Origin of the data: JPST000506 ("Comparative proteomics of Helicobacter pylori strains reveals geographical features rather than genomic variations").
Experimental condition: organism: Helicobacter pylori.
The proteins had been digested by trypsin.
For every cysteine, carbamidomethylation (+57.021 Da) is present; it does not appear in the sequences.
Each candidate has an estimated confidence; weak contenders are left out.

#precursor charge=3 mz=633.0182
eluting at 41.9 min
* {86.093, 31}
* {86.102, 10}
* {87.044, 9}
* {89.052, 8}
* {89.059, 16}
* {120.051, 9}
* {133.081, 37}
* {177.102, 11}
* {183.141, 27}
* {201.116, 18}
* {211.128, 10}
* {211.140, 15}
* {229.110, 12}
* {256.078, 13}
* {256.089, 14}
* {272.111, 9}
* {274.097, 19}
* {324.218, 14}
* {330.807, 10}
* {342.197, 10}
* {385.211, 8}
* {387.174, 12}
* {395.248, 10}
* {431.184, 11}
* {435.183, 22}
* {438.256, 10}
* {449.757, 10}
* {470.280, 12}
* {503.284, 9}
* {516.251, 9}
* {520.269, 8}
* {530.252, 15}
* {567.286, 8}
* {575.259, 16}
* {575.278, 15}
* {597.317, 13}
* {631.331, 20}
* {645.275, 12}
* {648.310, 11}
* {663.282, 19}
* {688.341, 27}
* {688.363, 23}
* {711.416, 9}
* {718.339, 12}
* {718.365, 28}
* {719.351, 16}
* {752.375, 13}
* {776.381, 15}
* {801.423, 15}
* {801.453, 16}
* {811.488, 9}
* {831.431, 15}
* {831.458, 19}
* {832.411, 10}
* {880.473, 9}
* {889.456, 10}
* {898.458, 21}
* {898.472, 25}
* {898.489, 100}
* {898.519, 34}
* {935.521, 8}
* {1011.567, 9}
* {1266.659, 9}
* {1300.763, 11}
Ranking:
* N[Deamidated]SALPILAATLLSQQEVK, probability 0.90
Mass error: -12.6 ppm; Explained intensity: 18%; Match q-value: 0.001; Neutral mass: 1896.033 Da; Residues the ladder does not order: N1-A3, P5-I6, L7-L11, Q15-K18
Peak identities:
* {86.093, 31} = imm. L/I
* {86.102, 10} = unknown
* {87.044, 9} = unknown
* {89.052, 8} = unknown
* {89.059, 16} = unknown
* {120.051, 9} = unknown
* {133.081, 37} = unknown
* {177.102, 11} = unknown
* {183.141, 27} = unknown
* {201.116, 18} = unknown
* {211.128, 10} = unknown
* {211.140, 15} = unknown
* {229.110, 12} = unknown
* {256.078, 13} = unknown
* {256.089, 14} = b3-H2O+
* {272.111, 9} = unknown
* {274.097, 19} = b3+
* {324.218, 14} = unknown
* {330.807, 10} = unknown
* {342.197, 10} = unknown
* {385.211, 8} = unknown
* {387.174, 12} = b4+
* {395.248, 10} = unknown
* {431.184, 11} = unknown
* {435.183, 22} = unknown
* {438.256, 10} = unknown
* {449.757, 10} = unknown
* {470.280, 12} = unknown
* {503.284, 9} = y4+
* {516.251, 9} = unknown
* {520.269, 8} = unknown
* {530.252, 15} = unknown
* {567.286, 8} = unknown
* {575.259, 16} = unknown
* {575.278, 15} = unknown
* {597.317, 13} = b6+
* {631.331, 20} = y5+
* {645.275, 12} = unknown
* {648.310, 11} = unknown
* {663.282, 19} = unknown
* {688.341, 27} = unknown
* {688.363, 23} = unknown
* {711.416, 9} = unknown
* {718.339, 12} = unknown
* {718.365, 28} = y6+
* {719.351, 16} = unknown
* {752.375, 13} = unknown
* {776.381, 15} = unknown
* {801.423, 15} = unknown
* {801.453, 16} = unknown
* {811.488, 9} = unknown
* {831.431, 15} = unknown
* {831.458, 19} = y7+
* {832.411, 10} = unknown
* {880.473, 9} = unknown
* {889.456, 10} = unknown
* {898.458, 21} = unknown
* {898.472, 25} = unknown
* {898.489, 100} = unknown
* {898.519, 34} = unknown
* {935.521, 8} = b10-H2O+
* {1011.567, 9} = unknown
* {1266.659, 9} = unknown
* {1300.763, 11} = y12+